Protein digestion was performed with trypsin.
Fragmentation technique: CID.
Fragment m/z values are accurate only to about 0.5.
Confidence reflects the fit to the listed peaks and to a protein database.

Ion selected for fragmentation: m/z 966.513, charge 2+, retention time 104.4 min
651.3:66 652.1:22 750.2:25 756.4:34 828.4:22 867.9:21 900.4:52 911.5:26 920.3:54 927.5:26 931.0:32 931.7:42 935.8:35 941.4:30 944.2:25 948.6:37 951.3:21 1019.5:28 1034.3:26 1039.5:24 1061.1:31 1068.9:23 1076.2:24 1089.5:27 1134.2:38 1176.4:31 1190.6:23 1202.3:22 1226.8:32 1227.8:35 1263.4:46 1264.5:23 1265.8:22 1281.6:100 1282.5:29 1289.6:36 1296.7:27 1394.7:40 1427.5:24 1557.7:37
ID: FDLGPLLSEPLVLYNQN - 0.85
Modifications: none
Intensity explained: 34%
Bonds covered: 7 of 16
Neutral mass: 1931.011 Da
Fragment annotation:
1281.6: b12
651.3: y5
1394.7: b13
1557.7: b14
1289.6: y11
756.4: b7
1176.4: y10
1282.5: b12+i
1089.5: y9
750.2: y6
652.1: y5+i